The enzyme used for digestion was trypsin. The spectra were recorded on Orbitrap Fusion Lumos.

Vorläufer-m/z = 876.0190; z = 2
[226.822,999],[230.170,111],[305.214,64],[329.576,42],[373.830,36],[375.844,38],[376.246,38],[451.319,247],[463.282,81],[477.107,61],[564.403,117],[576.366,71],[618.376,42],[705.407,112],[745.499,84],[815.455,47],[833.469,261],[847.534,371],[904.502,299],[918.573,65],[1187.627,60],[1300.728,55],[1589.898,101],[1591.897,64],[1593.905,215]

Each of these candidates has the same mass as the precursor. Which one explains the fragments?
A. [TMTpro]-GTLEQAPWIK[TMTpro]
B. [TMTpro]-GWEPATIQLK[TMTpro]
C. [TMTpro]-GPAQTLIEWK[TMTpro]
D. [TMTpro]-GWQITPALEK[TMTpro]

Result: A, [TMTpro]-GTLEQAPWIK[TMTpro].

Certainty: 99%
Fragment matches: whole tag (305.214), y1 (451.319), b2 (463.282), y2 (564.403), b3 (576.366), b4 (705.407), b5-H2O (815.455), b5 (833.469), y4 (847.534), b6 (904.502), y5 (918.573), b8 (1187.627), b9 (1300.728)